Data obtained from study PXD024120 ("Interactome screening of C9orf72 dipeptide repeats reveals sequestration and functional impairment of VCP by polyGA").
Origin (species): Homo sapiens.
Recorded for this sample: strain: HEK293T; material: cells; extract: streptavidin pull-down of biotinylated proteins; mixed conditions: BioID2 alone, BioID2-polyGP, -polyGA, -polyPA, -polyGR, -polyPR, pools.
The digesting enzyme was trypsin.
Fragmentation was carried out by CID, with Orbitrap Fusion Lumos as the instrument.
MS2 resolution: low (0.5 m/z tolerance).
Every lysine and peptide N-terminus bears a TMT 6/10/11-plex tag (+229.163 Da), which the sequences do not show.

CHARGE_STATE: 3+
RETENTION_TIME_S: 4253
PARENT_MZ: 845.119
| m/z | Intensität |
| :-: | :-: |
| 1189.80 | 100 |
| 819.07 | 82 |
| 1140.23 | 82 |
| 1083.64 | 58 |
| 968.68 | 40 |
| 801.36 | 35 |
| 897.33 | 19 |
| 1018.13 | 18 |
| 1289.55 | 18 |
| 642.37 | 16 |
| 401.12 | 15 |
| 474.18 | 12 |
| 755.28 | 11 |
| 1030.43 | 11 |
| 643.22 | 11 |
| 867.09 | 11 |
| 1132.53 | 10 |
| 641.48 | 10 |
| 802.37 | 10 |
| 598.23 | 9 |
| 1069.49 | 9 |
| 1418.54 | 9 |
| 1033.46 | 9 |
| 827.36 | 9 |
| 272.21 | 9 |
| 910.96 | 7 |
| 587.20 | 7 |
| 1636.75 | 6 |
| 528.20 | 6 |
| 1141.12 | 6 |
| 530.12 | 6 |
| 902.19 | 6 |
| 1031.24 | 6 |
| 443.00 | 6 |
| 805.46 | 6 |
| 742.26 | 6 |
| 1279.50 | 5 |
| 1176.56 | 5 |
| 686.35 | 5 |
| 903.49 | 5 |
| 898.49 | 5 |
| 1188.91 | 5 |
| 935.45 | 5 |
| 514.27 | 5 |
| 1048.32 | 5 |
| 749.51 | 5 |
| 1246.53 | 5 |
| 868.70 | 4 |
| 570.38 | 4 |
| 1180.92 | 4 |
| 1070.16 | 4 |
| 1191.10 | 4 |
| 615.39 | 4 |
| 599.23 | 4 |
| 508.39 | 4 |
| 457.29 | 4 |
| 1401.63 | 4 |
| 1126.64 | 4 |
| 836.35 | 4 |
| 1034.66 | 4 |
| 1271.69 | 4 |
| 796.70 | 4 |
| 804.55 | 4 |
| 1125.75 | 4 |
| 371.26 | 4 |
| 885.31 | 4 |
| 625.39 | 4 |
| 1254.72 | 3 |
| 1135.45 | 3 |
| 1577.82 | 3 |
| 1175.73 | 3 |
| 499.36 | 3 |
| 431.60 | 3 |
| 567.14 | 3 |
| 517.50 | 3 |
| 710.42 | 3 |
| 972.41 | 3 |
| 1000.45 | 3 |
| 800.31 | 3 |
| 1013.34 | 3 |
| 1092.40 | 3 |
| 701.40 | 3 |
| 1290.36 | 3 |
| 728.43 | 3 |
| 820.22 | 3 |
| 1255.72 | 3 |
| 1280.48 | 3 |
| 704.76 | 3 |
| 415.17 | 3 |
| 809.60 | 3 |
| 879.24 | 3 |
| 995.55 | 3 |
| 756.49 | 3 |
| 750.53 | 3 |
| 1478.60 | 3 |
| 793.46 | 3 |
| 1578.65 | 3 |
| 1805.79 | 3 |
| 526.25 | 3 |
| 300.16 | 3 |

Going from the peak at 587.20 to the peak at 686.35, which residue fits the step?
Peak-to-peak difference 99.15; matches valine (V), residue mass 99.07.

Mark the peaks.
b5^2 or y7^2 = 401.12, b2 = 474.18, y4 = 499.36, b3 = 587.20, y5 = 598.23, y5 isotope = 599.23, b4 = 686.35, y10^2 = 701.40, y7 = 800.31, b5 = 801.36, b5 isotope = 802.37, b10^2 = 819.07, y13^2 = 867.09, y8 = 897.33, y8 isotope = 898.49, b12^2 = 910.96, b13^2 = 968.68, b14^2 = 1018.13, y16^2 = 1030.43, b7 = 1033.46, b15^2 = 1083.64, b8 = 1132.53, b16^2 = 1140.23, b17^2 = 1189.80, y9 = 1254.72, y9 isotope = 1255.72, b9 = 1279.50, b9 isotope = 1280.48, y10 = 1401.63

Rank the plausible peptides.
#1 EDIVDTMVFKPSDVMLVH, probability 99%

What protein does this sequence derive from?
Ataxin-2-like protein (ATXN2L, Q8WWM7), residues 177 to 194.